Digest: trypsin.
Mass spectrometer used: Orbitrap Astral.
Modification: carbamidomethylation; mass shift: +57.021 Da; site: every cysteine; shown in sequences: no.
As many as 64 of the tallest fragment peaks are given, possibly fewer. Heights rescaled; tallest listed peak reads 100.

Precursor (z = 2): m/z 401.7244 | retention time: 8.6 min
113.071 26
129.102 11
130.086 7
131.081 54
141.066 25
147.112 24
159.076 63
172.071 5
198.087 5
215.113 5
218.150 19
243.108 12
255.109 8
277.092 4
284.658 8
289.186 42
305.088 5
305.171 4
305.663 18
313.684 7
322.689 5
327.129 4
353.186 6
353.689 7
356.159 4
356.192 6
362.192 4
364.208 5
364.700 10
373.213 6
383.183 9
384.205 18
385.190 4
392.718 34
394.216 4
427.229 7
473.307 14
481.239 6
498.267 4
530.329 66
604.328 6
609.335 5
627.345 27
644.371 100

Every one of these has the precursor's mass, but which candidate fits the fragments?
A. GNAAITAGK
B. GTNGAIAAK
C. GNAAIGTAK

GTNGAIAAK, labeled B.

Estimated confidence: secure
Peak assignments: 129.102 (y1-H2O), 130.086 (y1-NH3), 131.081 (a2), 141.066 (b2-H2O), 147.112 (y1), 159.076 (b2), 172.071 (int(NG)), 218.150 (y2), 243.108 (int(NGA)), 255.109 (b3-H2O), 289.186 (y3), 322.689 (y7^2+), 356.192 (int(NGAI)), 364.208 (y8-H2O^2+), 364.700 (y8-NH3^2+), 373.213 (y8^2+), 392.718 (precursor-H2O^2+), 473.307 (y5), 530.329 (y6), 627.345 (y7-NH3), 644.371 (y7)